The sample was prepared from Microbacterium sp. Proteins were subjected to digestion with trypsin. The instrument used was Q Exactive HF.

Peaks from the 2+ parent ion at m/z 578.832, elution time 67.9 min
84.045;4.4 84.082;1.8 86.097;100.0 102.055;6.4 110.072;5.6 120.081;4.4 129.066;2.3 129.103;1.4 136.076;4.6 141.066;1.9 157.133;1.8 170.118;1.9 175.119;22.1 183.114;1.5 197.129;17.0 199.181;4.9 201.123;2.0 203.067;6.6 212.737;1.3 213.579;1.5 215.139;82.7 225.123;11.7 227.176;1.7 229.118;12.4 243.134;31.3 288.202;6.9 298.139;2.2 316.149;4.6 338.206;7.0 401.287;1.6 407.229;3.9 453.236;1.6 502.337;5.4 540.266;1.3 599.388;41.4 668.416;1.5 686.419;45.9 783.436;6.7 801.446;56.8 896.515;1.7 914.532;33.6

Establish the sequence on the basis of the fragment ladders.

Given a precursor m/z of 578.832 and a charge of 2+, the neutral mass equals 1155.649 Da.

y ladder as read from the C-terminus, with water plus a proton (19.018) as the base:
y1 175.119: +156.101 = R
y2 288.202: +113.083 = L/I
y3 401.287: +113.085 = L/I
y4 502.337: +101.050 = T
y5 599.388: +97.051 = P
y6 686.419: +87.031 = S
y7 801.446: +115.027 = D
y8 914.532: +113.086 = L/I
Final y -> MH+: 242.12 = a mass that would fit E + L/I, or K + N

These steps get as far as (242.12 Da)LDSPTLLR, leaving the gaps open. Mass does not tell L from I, so L stands for either.

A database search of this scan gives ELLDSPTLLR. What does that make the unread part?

Gap 242.12 -> EL (242.127)
The whole peptide comes to 1155.650 Da, against 1155.649 measured.

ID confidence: very high, 99%
Interpreted peaks: 84.045 imm(E-H2O); 86.097 imm(L/I); 102.055 a1; 175.119 y1; 199.181 internal LL-CO; 201.123 internal LD-CO; 203.067 internal DS; 215.139 a2; 225.123 b2-H2O; 227.176 internal LL; 229.118 internal LD; 243.134 b2; 288.202 y2; 298.139 internal LDS-H2O; 316.149 internal LDS; 338.206 b3-H2O; 401.287 y3; 453.236 b4-H2O; 502.337 y4; 540.266 b5-H2O; 599.388 y5; 668.416 y6-H2O; 686.419 y6; 783.436 y7-H2O; 801.446 y7; 896.515 y8-H2O; 914.532 y8